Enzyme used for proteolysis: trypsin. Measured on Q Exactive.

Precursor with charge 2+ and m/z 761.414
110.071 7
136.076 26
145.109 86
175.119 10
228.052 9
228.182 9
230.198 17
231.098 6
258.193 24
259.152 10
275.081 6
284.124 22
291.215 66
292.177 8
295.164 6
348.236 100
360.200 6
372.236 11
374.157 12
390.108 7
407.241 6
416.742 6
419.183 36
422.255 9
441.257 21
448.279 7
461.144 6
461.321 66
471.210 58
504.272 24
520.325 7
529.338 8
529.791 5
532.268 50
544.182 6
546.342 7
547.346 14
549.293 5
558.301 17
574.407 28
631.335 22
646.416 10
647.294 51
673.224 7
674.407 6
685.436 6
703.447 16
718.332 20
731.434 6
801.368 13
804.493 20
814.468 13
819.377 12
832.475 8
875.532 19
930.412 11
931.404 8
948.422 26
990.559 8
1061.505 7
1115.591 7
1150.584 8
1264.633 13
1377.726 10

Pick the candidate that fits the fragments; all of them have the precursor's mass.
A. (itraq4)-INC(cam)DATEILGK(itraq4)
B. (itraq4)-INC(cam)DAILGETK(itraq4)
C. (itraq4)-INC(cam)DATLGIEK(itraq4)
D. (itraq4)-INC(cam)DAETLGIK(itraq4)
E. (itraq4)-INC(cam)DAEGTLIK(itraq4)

Best fit: A

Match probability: 99%
Explained peaks: 291.215 [y1]; 348.236 [y2]; 461.321 [y3]; 574.407 [y4]; 703.447 [y5]; 804.493 [y6]; 875.532 [y7]; 990.559 [y8]; 1150.584 [y9]; 1264.633 [y10]; 258.193 [b1]; 372.236 [b2]; 532.268 [b3]; 647.294 [b4]; 718.332 [b5]; 819.377 [b6]; 948.422 [b7]; 1061.505 [b8]; 685.436 [y5-H2O]; 801.368 [b6-H2O]; 930.412 [b7-H2O]; 230.198 [a1]; 504.272 [a3]; 231.098 [int TE]; 275.081 [int NC(cam)]; 390.108 [int NC(cam)D]; 461.144 [int NC(cam)DA]; 145.109 [whole tag]